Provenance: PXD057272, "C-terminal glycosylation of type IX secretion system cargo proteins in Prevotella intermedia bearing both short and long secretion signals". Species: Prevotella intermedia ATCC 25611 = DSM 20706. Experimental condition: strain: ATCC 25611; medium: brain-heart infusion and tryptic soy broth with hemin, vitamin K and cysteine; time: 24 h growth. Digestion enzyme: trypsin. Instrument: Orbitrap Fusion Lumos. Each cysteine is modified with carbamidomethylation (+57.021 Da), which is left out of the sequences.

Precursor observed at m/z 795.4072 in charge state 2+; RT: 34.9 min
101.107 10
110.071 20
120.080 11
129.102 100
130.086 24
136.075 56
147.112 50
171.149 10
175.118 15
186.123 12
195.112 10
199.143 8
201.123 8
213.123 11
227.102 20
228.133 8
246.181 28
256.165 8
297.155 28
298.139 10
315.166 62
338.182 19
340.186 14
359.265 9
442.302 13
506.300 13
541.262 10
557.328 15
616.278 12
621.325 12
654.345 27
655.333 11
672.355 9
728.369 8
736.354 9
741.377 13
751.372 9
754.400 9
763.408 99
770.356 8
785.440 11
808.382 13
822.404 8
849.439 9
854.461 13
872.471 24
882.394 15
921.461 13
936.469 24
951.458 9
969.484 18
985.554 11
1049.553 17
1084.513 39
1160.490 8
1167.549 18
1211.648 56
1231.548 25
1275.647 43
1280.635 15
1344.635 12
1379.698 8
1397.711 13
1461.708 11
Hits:
#1 KGEPELSLDDM[Oxidation]LVK (very high)
Monoisotopic mass: 1588.8018 Da | Precursor error: -1.2 ppm | Matched intensity: 78% | Cleavages seen: 12 of 13 | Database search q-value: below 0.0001 | Measured neutral mass: 1588.800 Da | Order not fixed by the main ion series: P4-E5
Interpreted peaks: [(129.102, "y1-H2O"), (763.408, "parent-CH4SO++"), (315.166, "b3"), (1211.648, "y11-CH4SO"), (147.112, "y1"), (1275.647, "y11"), (1084.513, "b10"), (246.181, "y2"), (297.155, "b3-H2O"), (654.345, "b6"), (1231.548, "b11"), (130.086, "y1-NH3"), (872.471, "y8-CH4SO"), (936.469, "y8"), (227.102, "int EP"), (1167.549, "b11-CH4SO"), (969.484, "b9"), (1049.553, "y9"), (1280.635, "b12-CH4SO"), (557.328, "y5-CH4SO"), (340.186, "int PEL"), (741.377, "b7"), (1397.711, "y13-CH4SO"), (442.302, "y4-CH4SO"), (854.461, "b8"), (506.300, "y4"), (186.123, "b2"), (621.325, "y5"), (1344.635, "b12"), (616.278, "b11++"), (1461.708, "y13"), (985.554, "y9-CH4SO"), (655.333, "int PELSLD"), (785.440, "y7-CH4SO"), (541.262, "b5"), (101.107, "a1"), (298.139, "b3-NH3"), (672.355, "y6-CH4SO"), (359.265, "y3"), (849.439, "y7"), (736.354, "y6"), (1379.698, "b13-CH4SO"), (201.123, "int LS")]